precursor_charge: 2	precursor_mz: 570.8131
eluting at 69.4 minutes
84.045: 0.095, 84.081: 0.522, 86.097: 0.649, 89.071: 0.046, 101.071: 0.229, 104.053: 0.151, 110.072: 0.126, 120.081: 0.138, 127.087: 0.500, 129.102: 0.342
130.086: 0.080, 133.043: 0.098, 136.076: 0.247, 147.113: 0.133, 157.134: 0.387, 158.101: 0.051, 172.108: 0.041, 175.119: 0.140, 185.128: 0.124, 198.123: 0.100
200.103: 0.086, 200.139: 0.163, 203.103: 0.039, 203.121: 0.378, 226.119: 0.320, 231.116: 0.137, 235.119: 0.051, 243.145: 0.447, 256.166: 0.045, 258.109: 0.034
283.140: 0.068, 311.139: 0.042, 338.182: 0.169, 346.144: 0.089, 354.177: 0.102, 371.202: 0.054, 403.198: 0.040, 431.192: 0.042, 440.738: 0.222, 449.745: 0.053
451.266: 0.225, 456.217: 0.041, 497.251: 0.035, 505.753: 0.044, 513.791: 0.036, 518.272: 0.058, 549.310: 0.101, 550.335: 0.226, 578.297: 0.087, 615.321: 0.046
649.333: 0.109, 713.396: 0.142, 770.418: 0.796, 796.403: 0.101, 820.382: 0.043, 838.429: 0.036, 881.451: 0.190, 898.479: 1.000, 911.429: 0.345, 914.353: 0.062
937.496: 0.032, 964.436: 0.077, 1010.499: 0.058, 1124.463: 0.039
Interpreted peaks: {"y1+ +R": 175.119, "y2+ +Y": 338.182, "y3+ +I": 451.266, "y4+ +V": 550.335, "y5+ +Y": 713.396, "y6+ +G": 770.418, "y7+ +Q": 898.479, "y7++": 449.745, "y8++ +K": 513.791, "b2+ +[Carbamyl]-AK": 243.145, "b3+ +Q": 371.202, "y7-NH3+": 881.451, "b2-NH3+": 226.119, "b3-NH3+": 354.177, "Imm-Q-NH3": 84.045, "Imm-K-NH3": 84.081, "Imm-L/I": 86.097, "Imm-Q": 101.071, "Imm-Y": 136.076}
Peptide call: [Carbamyl]-AKQGYVIYR (very high, 99%)
Calculated monoisotopic mass: 1139.6087 Da | Precursor mass error: +2.5 ppm | Intensity explained: 53% | Protein match: Large ribosomal subunit protein eL15 (RPL15, P61313) | Residues: 55-63 | Order not fixed by the main ion series: none

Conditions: The sample comes from Homo sapiens. For these spectra the fragmentation method was HCD.